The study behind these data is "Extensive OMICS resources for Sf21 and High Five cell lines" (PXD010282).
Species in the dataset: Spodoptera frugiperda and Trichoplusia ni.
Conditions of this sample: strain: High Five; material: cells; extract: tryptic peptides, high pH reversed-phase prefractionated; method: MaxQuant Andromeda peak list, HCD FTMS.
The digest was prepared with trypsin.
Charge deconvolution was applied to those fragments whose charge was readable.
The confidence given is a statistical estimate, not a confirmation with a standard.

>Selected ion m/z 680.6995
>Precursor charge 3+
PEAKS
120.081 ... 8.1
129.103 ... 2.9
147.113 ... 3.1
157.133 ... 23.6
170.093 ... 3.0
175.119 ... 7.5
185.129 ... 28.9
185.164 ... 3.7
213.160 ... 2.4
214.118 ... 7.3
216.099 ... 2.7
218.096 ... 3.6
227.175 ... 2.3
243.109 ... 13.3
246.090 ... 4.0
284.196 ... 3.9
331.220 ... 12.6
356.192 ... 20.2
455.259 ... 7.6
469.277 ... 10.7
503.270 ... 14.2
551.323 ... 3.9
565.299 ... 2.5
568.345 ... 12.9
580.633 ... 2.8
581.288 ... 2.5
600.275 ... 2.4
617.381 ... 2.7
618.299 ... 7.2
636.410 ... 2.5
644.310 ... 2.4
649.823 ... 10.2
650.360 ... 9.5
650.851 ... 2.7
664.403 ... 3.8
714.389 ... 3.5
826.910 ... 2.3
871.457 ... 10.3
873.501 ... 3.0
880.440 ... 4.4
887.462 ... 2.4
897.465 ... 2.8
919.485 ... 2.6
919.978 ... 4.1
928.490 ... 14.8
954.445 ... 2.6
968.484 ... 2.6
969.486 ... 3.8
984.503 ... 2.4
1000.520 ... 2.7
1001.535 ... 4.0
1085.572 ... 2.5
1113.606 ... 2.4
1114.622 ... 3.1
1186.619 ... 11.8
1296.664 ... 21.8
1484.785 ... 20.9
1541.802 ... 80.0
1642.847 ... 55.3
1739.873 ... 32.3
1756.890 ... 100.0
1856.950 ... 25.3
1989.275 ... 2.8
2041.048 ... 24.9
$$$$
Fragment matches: 175.119 -> y1+ | 331.220 -> y2+ | 503.270 -> y4+ | 618.299 -> y5+ | 1085.572 -> y10+ | 1186.619 -> y11+ | 650.360 -> y12++ | 714.389 -> y14++ | 1484.785 -> y15+ | 1541.802 -> y16+ | 1642.847 -> y17+ | 1756.890 -> y18+ | 928.490 -> y19++ | 185.129 -> b2+ | 284.196 -> b3+ | 600.275 -> y5-H2O+ | 897.465 -> y8-H2O+ | 968.484 -> y9-H2O+ | 969.486 -> y9-NH3+ | 1739.873 -> y18-NH3+ | 919.485 -> y19-H2O++ | 919.978 -> y19-NH3++ | 157.133 -> a2+ | 185.164 -> LV-CO internal | 213.160 -> LV internal | 214.118 -> VN internal | 216.099 -> NT internal | 243.109 -> GGGA internal
Best hit: ALVNTGGGALTVAPTVN[Deamidated]GDRR (confidence 0.98)
Formula: C85H146N28O30
Explained intensity: 68%
Backbone bonds with an ion: 13 of 20
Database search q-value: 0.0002
Observed mass: 2039.077 Da